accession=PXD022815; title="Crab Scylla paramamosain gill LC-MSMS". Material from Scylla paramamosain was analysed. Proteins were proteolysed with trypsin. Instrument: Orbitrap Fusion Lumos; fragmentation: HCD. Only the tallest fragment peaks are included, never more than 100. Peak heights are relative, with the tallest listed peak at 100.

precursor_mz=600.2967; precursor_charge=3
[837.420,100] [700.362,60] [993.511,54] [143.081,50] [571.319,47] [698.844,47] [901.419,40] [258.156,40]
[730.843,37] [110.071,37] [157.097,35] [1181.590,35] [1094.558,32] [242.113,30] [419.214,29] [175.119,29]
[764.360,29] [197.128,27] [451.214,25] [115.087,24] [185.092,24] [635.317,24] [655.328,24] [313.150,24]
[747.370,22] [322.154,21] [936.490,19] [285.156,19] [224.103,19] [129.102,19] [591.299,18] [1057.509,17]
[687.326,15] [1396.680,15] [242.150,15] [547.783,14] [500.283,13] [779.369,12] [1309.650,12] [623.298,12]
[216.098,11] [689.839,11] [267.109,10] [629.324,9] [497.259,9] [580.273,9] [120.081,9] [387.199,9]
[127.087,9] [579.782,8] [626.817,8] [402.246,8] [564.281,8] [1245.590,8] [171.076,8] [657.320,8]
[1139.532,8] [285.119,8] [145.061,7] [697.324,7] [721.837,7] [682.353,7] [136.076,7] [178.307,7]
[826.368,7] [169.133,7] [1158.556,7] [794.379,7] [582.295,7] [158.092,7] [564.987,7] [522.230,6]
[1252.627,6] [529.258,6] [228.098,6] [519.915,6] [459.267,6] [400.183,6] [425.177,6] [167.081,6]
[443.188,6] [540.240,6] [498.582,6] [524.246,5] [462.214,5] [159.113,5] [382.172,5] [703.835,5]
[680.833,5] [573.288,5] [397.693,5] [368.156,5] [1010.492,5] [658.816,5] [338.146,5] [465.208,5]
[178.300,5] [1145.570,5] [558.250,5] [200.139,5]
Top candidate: AAVPSGASTGVHEALEM(+15.99)R (confidence 99%)
Monoisotopic mass: 1797.8679 Da; Error: +0.2 ppm; Cleavages seen: 14 of 17; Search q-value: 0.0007; Source protein: Enolase (O3P69_015261, A0AAW0T5Y7); Position in protein: 33-50; Species: Scylla paramamosain; Residues the ladder does not order: G10-V11, L15-E16
Annotation:
m/z 110.07: immonium H
m/z 115.09: a2
m/z 143.08: b2
m/z 158.09: y1-NH3
m/z 175.12: y1
m/z 216.10: SGA internal
m/z 224.10: PSG-H2O internal
m/z 242.11: PSG internal
m/z 242.15: b3
m/z 258.16: y2-CH4SO
m/z 313.15: PSGA internal
m/z 322.15: y2
m/z 338.15: HEA internal
m/z 387.20: y3-CH4SO
m/z 400.18: PSGAS internal
m/z 419.21: y7-CH4SO^2
m/z 451.21: y7^2
m/z 497.26: y9-CH4SO^2
m/z 500.28: y4-CH4SO
m/z 519.92: y15^3
m/z 529.26: y9^2
m/z 547.78: y10-CH4SO^2
m/z 564.28: y4
m/z 571.32: y5-CH4SO
m/z 579.78: y10^2
m/z 591.30: y11-CH4SO^2
m/z 623.30: y11^2
m/z 626.82: y12-CH4SO^2
m/z 635.32: y5
m/z 655.33: y13-CH4SO^2
m/z 658.82: y12^2
m/z 687.33: y13^2
m/z 698.84: y14-CH4SO^2
m/z 700.36: y6-CH4SO
m/z 721.84: y14-H2O^2
m/z 730.84: y14^2
m/z 747.37: y15-CH4SO^2
m/z 764.36: y6
m/z 779.37: y15^2
m/z 837.42: y7-CH4SO
m/z 901.42: y7
m/z 936.49: y8-CH4SO
m/z 993.51: y9-CH4SO
m/z 1057.51: y9
m/z 1094.56: y10-CH4SO
m/z 1158.56: y10
m/z 1181.59: y11-CH4SO
m/z 1245.59: y11
m/z 1252.63: y12-CH4SO
m/z 1309.65: y13-CH4SO
m/z 1396.68: y14-CH4SO